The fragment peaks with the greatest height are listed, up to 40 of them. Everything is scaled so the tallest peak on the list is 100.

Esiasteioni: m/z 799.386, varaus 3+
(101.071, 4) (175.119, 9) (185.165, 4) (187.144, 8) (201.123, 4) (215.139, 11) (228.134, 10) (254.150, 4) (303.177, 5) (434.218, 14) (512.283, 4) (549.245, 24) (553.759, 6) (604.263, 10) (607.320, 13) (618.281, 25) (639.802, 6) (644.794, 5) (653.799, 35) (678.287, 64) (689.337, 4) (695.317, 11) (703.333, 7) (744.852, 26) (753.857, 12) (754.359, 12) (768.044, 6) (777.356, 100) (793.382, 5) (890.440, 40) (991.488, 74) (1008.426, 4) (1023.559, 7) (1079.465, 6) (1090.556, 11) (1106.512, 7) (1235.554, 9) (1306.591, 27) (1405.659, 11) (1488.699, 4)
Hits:
1) VQELHPESGEEAVTLVEDMQR: 99%
PTMs: none
Formula: C100H162N28O38S
Calculated mass: 2395.1326 Da
Cleavages seen: 13 of 20
Protein match: Zinc finger protein 263 (ZNF263, O14978)
Residues: 101-121
Measured neutral mass: 2395.136 Da
Interpreted peaks: [(101.071, "immonium Q"), (175.119, "y1"), (187.144, "TL-CO internal"), (201.123, "VT internal"), (215.139, "TL internal"), (228.134, "b2"), (303.177, "y2"), (434.218, "y3"), (549.245, "y4"), (553.759, "b10++"), (607.320, "b5"), (618.281, "b11++"), (644.794, "b12-H2O++"), (653.799, "b12++"), (678.287, "y5"), (703.333, "b13++"), (744.852, "b14-H2O++"), (753.857, "b14++"), (754.359, "b14++ isotope"), (777.356, "y6"), (793.382, "parent-H2O+++"), (890.440, "y7"), (991.488, "y8"), (1090.556, "y9"), (1106.512, "b10"), (1235.554, "b11"), (1306.591, "b12"), (1405.659, "b13"), (1488.699, "b14-H2O")]

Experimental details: Taxon: Homo sapiens. Protease for the digest: trypsin. Ions fragmented via HCD.